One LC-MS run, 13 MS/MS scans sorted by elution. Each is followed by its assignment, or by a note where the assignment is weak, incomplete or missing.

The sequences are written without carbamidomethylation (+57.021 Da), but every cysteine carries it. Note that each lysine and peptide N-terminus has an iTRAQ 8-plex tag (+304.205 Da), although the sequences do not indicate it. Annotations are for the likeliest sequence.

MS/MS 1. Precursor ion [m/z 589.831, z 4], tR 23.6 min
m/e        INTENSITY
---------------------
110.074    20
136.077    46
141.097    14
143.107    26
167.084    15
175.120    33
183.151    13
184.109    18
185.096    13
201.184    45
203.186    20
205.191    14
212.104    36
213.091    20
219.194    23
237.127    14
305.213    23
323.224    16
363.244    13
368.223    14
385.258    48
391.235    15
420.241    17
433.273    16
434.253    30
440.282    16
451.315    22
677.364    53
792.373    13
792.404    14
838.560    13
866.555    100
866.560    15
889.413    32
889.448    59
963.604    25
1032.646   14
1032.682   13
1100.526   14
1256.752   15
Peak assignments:
136.077 → imm. Y
175.120 → y1
184.109 → internal PN-28
212.104 → internal PN
305.213 → intact tag
368.223 → y3-17
385.258 → y3
391.235 → internal PPPV
434.253 → b1
677.364 → y5
792.373 → y6
838.560 → a2
866.555 → b2
889.448 → y7
963.604 → b3
1100.526 → y9
Best match: EKPPPVPNPDYEPIR
Est. probability: 99%
Could also be: none
Modified residues: only the fixed ones | Calculated mass: 2355.3048 Da | Bonds covered: 9 of 14 | Protein: T-cell surface glycoprotein CD3 epsilon chain (CD3E, Q5R1Q1) | Residues: 173-187

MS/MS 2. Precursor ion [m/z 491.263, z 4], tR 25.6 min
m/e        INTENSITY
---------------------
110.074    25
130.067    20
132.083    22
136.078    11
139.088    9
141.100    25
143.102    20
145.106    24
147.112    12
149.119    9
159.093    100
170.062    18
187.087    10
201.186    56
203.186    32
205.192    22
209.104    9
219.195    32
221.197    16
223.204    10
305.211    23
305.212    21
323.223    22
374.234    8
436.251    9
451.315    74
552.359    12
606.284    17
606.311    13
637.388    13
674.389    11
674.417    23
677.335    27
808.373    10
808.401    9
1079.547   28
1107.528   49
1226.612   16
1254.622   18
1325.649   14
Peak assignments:
159.093 → imm. W
305.211 → intact tag
436.251 → b1
451.315 → y1
637.388 → y2
1107.528 → b6
1226.612 → a7
1254.622 → b7
1325.649 → b8
Best match: MQEREEFAWK
Est. probability: 99%
Could also be: none
Modified residues: only the fixed ones | Calculated mass: 1961.0290 Da | Bonds covered: 5 of 9 | Protein: LDL receptor related protein associated protein 1 (LRPAP1, A0ABI7ZB08) | Residues: 185-194

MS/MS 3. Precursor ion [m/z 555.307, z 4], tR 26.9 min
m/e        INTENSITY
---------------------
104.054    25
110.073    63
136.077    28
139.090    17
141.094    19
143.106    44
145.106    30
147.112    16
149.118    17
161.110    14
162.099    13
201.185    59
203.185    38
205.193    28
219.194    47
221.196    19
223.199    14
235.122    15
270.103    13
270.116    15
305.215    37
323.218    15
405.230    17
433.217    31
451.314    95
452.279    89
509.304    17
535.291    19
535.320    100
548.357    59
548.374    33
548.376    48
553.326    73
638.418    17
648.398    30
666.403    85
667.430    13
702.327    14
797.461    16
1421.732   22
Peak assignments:
104.054 → imm. M
110.073 → imm. H
433.217 → internal PPTH
451.314 → y1
452.279 → b1
535.320 → b2-18
548.374 → y2
553.326 → b2
638.418 → a3
648.398 → b3-18
666.403 → b3
797.461 → b4
Best match: FTLMPPTHPGDTAPK
Est. probability: 90%
Could also be: none
Modified residues: only the fixed ones | Calculated mass: 2217.2077 Da | Bonds covered: 6 of 14 | Protein: Mannosyl-oligosaccharide glucosidase (MOGS, A0ABI7Y258) | Residues: 239-253

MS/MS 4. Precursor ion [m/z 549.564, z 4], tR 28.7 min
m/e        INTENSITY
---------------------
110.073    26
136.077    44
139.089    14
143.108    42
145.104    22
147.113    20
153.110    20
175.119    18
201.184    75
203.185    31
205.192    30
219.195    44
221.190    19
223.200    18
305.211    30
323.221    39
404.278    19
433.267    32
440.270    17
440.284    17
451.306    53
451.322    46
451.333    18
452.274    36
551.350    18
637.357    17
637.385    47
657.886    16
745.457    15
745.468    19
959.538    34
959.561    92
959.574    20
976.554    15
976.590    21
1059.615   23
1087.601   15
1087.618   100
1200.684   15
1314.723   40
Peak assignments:
305.211 → intact tag
451.322 → y1
637.385 → y3
657.886 → b9(2+)
745.457 → b4
959.561 → b6
1087.618 → b7
1200.684 → b8
1314.723 → b9
Best match: RGLNVDQLNMLGEK
Est. probability: 99%
Could also be: none
Modified residues: only the fixed ones | Calculated mass: 2194.2353 Da | Bonds covered: 7 of 13 | Protein: Signal transducer and activator of transcription (STAT1, A0ABI7ZKF4) | Residues: 647-660

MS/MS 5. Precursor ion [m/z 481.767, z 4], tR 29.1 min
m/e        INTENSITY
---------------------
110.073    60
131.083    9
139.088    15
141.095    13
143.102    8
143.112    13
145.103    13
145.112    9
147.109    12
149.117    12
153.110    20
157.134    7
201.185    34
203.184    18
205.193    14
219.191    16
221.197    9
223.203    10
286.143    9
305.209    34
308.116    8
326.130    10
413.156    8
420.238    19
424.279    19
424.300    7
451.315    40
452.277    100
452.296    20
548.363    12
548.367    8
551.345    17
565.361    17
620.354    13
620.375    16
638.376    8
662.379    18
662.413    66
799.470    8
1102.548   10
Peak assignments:
110.073 → imm. H
305.209 → intact tag
424.279 → a1
451.315 → y1
452.277 → b1
551.345 → b2
565.361 → y2
620.375 → b3-18
638.376 → b3
662.413 → y3
799.470 → y4
1102.548 → y7
Best match: FVSAIDGMHPNK
Est. probability: 99%
Could also be: none
Modified residues: only the fixed ones | Calculated mass: 1923.0498 Da | Bonds covered: 8 of 11 | Protein: Scavenger receptor class B member 2 (SCARB2, A0ABI7YPN9) | Residues: 349-360

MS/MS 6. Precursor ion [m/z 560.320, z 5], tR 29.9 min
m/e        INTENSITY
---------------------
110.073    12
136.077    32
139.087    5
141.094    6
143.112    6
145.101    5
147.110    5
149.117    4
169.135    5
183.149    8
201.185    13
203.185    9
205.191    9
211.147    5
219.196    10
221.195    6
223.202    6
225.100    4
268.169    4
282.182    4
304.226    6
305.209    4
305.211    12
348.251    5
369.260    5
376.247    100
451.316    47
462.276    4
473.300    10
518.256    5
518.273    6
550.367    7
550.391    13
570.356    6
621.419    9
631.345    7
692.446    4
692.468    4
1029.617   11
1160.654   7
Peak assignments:
110.073 → imm. H
136.077 → imm. Y
282.182 → internal PLA
305.211 → intact tag
348.251 → a1
376.247 → b1
451.316 → y1
473.300 → b2
550.391 → y2
570.356 → b3
621.419 → y3
692.468 → y4
Best match: APPPVAYNPIHSPSYPLAAVK
Est. probability: 90%
Could also be: none
Modified residues: only the fixed ones | Calculated mass: 2796.5788 Da | Bonds covered: 7 of 20 | Protein: PDZ domain-containing protein (SYNPO2, A0ABI7XM53) | Residues: 919-939

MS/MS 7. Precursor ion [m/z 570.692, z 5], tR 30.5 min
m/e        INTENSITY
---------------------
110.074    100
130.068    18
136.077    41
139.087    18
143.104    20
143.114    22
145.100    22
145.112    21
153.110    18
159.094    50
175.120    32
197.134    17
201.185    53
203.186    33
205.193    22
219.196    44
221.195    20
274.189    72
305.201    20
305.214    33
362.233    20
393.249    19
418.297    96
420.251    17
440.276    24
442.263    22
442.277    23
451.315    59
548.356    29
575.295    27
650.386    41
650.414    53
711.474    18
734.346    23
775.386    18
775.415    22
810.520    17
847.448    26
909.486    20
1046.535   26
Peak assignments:
110.074 → imm. H
159.094 → imm. W
175.120 → y1
274.189 → y2
305.214 → intact tag
442.277 → b1
575.295 → y4
775.415 → y6
909.486 → b5
1046.535 → b6
Best match: HPNQQHVVATGGQDGMLSIWDVR
Est. probability: 90%
Could also be: none
Modified residues: only the fixed ones | Calculated mass: 2848.4345 Da | Bonds covered: 7 of 22 | Protein: Nucleoporin 43 (NUP43, A0ABI7XIC3) | Residues: 226-248

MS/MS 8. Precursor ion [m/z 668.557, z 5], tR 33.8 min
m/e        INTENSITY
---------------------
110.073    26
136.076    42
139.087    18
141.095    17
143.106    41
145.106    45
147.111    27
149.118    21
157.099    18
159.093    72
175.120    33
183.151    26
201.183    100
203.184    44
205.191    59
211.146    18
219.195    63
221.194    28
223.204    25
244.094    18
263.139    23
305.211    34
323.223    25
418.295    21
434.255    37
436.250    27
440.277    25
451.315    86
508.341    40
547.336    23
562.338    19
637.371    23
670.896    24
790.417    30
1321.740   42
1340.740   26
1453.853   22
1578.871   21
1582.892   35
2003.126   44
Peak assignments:
159.093 → imm. W
305.211 → intact tag
451.315 → y1
670.896 → b7(2+)
1340.740 → b7
1453.853 → b8
1582.892 → b9
Best match: KTQESSAIEMTPIEADFSWQK
Est. probability: 60%
Could also be: something else 40%

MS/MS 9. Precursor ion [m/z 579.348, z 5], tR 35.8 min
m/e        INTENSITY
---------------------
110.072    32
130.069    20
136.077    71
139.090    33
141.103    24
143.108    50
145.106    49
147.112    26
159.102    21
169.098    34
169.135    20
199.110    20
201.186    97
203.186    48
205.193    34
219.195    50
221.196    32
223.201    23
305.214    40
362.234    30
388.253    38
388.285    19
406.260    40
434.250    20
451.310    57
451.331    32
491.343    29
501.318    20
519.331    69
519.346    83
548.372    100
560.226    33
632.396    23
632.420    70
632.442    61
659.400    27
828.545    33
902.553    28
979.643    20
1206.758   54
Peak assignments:
305.214 → intact tag
406.260 → b1
451.310 → y1
491.343 → a2
519.346 → b2
548.372 → y2
632.420 → b3
659.400 → internal PEK
828.545 → b5
1206.758 → y5
Best match: TLLPVPAFEDVSIPEKPK
Est. probability: 90%
Could also be: none
Modified residues: only the fixed ones | Calculated mass: 2891.7140 Da | Bonds covered: 7 of 17 | Protein: Large ribosomal subunit protein uL16m (MRPL16, A0ABI8AQ77) | Residues: 85-102

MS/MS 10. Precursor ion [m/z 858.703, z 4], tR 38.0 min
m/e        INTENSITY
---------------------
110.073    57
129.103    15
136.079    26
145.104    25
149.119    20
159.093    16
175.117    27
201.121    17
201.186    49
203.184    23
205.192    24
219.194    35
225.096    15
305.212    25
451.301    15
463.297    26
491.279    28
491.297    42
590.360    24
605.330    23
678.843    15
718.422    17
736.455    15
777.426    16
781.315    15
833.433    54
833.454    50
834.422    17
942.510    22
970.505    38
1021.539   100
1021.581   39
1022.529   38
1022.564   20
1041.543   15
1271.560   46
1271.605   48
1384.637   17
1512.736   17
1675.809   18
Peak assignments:
110.073 → imm. H
136.079 → imm. Y
159.093 → imm. W
175.117 → y1
305.212 → intact tag
463.297 → a1
491.297 → b1
590.360 → b2
605.330 → y5
718.422 → b4
777.426 → y7
833.454 → b5
942.510 → a6
970.505 → b6
1021.539 → y9
1041.543 → b7
1271.605 → b9
1512.736 → b11
1675.809 → b12
Best match: WVGADHADDIQYVFGKPFATPLGYR
Est. probability: 99%
Could also be: none
Modified residues: only the fixed ones | Calculated mass: 3430.7924 Da | Bonds covered: 13 of 24 | Protein: Carboxylic ester hydrolase (CEL, A0ABI7Y7X0) | Residues: 450-474

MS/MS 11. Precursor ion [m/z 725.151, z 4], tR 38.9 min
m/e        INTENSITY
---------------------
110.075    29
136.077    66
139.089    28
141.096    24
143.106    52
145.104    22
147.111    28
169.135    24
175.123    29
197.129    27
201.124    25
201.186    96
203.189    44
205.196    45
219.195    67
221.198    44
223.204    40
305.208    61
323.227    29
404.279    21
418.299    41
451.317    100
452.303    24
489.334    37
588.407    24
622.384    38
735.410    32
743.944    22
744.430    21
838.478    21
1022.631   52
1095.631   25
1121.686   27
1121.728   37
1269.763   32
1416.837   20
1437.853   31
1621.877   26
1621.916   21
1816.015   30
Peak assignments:
136.077 → imm. Y
418.299 → b1
451.317 → y1
489.334 → b2
588.407 → b3
622.384 → y3
743.944 → b8(2+)
1816.015 → b11
Best match: LAVTSYKDIESLMSEGNK
Est. probability: 90%
Could also be: none
Modified residues: only the fixed ones | Calculated mass: 2896.5984 Da | Bonds covered: 7 of 17 | Protein: Kinesin family member 13B (KIF13B, A0ABI7YWQ4) | Residues: 243-260

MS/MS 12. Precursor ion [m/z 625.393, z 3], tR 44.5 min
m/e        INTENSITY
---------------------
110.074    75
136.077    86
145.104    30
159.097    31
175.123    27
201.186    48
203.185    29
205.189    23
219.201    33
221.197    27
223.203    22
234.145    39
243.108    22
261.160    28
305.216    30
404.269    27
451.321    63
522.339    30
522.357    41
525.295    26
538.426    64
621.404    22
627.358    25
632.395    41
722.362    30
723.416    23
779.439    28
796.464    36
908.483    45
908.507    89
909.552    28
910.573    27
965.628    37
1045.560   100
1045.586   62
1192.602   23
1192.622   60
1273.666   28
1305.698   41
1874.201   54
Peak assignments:
779.439 → y6-17
796.464 → y6
909.552 → y7
965.628 → b3
Best match: LKDIFLFITR
Est. probability: 60%
Could also be: something else 40%

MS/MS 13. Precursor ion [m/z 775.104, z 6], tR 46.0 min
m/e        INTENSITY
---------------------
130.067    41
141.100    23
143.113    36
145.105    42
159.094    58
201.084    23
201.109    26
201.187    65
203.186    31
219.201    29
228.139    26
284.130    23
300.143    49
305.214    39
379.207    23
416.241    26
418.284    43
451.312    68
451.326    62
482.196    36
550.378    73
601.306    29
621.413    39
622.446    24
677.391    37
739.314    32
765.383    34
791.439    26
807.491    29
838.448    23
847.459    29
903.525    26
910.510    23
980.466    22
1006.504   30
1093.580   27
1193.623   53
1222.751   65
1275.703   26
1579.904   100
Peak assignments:
159.094 → imm. W
379.207 → internal QHI
418.284 → b1
451.312 → y1
482.196 → internal TDQH
550.378 → y2
621.413 → y3
903.525 → b11(2+)
1222.751 → b6
1275.703 → y21-17(2+)
1579.904 → b9
Best match: LGSDLKLEDILWSGLTDQHIQLPMAITAENLAVK
Est. probability: 60%
Could also be: something else 40%

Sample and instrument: The biological source of the sample is Felis catus. The sample: time: 7 days post-infection. Proteins were digested with trypsin. The peptides were measured on TripleTOF 5600.